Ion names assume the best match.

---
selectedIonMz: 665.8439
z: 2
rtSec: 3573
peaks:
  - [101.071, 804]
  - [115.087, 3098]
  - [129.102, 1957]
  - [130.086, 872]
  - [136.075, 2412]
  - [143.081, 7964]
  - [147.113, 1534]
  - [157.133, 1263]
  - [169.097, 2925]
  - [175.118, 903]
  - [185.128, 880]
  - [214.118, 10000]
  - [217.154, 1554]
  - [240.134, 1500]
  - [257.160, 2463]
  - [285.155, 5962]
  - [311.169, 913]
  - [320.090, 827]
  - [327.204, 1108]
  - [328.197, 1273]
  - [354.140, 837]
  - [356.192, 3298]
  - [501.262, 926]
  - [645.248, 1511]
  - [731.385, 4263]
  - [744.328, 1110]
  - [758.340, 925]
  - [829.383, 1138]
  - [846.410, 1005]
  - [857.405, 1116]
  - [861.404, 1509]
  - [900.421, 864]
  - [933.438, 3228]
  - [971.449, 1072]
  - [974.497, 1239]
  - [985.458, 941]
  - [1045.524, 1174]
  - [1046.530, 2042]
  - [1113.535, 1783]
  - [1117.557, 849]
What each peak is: imm. Q 101.071; a2 115.087; b2 143.081; internal AL-28 157.133; y1 175.118; internal AL 185.128; b3 214.118; a4 257.160; b4 285.155; internal AAAL 327.204; y6 731.385; y7-17 829.383; y7 846.410; y8 933.438; y9 1046.530; y10 1117.557
Candidates:
1. AAAALSDPTQVMR: 99%
PTMs: none; Molecular formula: C55H95N17O19S; Precursor mass error: +1.6 ppm; Share of listed intensity explained: 58%; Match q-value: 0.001; Neutral mass: 1329.673 Da; Residues the ladder does not order: P8-M12

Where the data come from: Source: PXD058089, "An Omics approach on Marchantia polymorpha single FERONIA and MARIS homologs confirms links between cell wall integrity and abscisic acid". Sample organism: Marchantia polymorpha. Digest: trypsin. Setup: Q Exactive Plus, HCD.